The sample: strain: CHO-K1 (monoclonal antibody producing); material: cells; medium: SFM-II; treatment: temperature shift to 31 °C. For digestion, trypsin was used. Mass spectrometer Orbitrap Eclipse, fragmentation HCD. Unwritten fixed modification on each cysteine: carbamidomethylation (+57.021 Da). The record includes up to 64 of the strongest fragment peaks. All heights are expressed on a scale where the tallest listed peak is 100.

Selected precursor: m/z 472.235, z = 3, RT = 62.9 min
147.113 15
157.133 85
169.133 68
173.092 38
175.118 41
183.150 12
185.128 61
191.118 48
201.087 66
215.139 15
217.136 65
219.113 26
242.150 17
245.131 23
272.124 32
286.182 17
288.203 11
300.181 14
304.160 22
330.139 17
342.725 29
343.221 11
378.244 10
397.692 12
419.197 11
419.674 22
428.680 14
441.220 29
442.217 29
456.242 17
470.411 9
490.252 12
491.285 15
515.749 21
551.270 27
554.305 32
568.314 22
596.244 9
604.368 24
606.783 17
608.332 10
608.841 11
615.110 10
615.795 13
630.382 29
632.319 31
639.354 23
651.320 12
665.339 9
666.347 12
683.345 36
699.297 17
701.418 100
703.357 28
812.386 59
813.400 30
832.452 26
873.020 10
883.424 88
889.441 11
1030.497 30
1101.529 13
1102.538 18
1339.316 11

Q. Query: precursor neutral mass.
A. 1413.683 Da, calculated as (m/z − 1.00728) × 3.

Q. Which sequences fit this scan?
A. LAEAFAEELHER - confident

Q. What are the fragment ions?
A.
- 175.118: y1
- 304.160: y2
- 441.220: y3
- 554.305: y4
- 683.345: y5
- 812.386: y6
- 883.424: y7
- 442.217: y7++
- 1030.497: y8
- 515.749: y8++
- 1101.529: y9
- 551.270: y9++
- 615.795: y10++
- 185.128: b2
- 665.339: y5-H2O
- 397.692: y6-H2O++
- 606.783: y10-H2O++
- 157.133: a2
- 272.124: internal AEA

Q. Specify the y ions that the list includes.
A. y1, y2, y3, y4, y5, y6, y7, y8, y9 and y10.

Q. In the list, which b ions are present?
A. b2.